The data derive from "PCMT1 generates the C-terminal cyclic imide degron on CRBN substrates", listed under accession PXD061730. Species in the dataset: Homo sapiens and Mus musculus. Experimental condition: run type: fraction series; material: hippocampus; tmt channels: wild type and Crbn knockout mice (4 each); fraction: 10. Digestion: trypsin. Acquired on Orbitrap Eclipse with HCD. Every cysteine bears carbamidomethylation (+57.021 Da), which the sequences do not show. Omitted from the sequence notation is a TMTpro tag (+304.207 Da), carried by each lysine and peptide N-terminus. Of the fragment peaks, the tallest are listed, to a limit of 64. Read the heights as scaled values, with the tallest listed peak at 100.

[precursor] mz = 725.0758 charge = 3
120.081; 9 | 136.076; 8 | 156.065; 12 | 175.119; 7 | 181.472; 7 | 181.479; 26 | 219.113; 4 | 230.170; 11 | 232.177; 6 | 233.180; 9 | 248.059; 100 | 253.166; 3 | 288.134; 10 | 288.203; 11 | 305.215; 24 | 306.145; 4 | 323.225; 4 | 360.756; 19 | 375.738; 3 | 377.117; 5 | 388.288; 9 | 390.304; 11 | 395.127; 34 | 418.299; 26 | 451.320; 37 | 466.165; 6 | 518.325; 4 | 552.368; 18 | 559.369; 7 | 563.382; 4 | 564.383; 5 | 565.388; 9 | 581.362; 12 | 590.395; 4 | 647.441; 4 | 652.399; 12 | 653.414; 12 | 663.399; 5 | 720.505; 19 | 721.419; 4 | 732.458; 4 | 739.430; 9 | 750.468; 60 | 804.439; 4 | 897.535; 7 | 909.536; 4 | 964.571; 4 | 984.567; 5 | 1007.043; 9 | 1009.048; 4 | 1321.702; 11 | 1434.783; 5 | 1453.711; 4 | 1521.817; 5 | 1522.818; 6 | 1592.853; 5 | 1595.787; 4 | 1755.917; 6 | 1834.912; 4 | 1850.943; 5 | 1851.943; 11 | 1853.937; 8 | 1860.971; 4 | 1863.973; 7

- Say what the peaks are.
  451.320 [y(1)], 418.299 [b(1)], 305.215 [whole tag], 720.505 [y(3)], 360.756 [y(3) 2+], 652.399 [b(3)], 581.362 [b(2)], 1321.702 [y(9)], 390.304 [a(1)], 739.430 [b(4)], 136.076 [Y immonium], 1522.818 [y(11) isotope], 1755.917 [y(13)], 1521.817 [y(11)], 1434.783 [y(10)], 1592.853 [y(12)], 590.395 [y(2)-NH3], 721.419 [b(4)-H2O], 909.536 [b(6)], 964.571 [y(5)], 1453.711 [b(11)]

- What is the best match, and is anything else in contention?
  LYASLGANDEDIRK
Match confidence: almost certain, 99%
Alternative assignments: nothing close

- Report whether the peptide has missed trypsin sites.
  n = 1; after R13.

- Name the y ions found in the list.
  y1, y3, y5, y9, y10, y11, y12 and y13.